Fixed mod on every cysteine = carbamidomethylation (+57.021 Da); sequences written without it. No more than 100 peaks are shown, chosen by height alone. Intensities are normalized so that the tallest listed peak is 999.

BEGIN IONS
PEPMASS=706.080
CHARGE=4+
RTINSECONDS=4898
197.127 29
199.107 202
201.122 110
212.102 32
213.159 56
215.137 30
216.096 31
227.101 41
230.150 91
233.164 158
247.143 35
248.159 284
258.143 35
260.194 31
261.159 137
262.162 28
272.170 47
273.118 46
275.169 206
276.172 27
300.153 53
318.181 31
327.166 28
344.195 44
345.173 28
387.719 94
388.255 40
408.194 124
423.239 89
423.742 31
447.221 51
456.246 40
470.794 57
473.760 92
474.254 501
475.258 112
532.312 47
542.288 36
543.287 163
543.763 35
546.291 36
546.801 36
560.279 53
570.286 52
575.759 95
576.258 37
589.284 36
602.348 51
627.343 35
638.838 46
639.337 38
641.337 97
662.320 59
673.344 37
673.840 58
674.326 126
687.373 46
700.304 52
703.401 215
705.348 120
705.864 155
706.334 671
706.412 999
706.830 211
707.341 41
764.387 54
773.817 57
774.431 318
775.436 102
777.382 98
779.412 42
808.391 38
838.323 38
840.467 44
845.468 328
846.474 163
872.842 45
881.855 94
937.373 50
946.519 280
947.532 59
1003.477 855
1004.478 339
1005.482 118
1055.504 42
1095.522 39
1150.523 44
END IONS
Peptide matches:
1. TPTGNVWM[+15.9949]THEEM[+15.9949]ESLTAATKPETK - near certain, 99%
Mods: oxidation on M8 and oxidation on M13
Formula: C119H189N31O44S2
Monoisotopic mass: 2820.2946 Da
Explained intensity: 37%
Bond coverage: 13 of 24
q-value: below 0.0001
Neutral mass: 2820.291 Da
Matched peaks: 248.159 y_2; 474.254 y_4; 602.348 y_5; 703.401 y_6; 774.431 y_7; 387.719 y_7++; 845.468 y_8; 423.239 y_8++; 946.519 y_9; 473.760 y_9++; 199.107 b_2; 300.153 b_3; 570.286 b_6; 700.304 b_12++; 773.817 b_13++; 881.855 b_15++; 230.150 y_2-H2O; 456.246 y_4-H2O; 872.842 b_15-H2O++; 542.288 a_6; 197.127 internal-LT-H2O; 201.122 internal-SL; 215.137 internal-LT; 227.101 internal-PE; 273.118 internal-TGN; 345.173 internal-TAAT; 423.742 y_8++ isotope; 475.258 y_4 isotope; 775.436 y_7 isotope; 846.474 y_8 isotope

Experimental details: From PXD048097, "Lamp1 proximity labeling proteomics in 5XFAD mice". The sample was obtained from Mus musculus. Recorded for this sample: treatment: proximity labeling with Lamp1 bait. Proteolytic enzyme: trypsin. The instrument was Q Exactive, and the fragmentation method was HCD.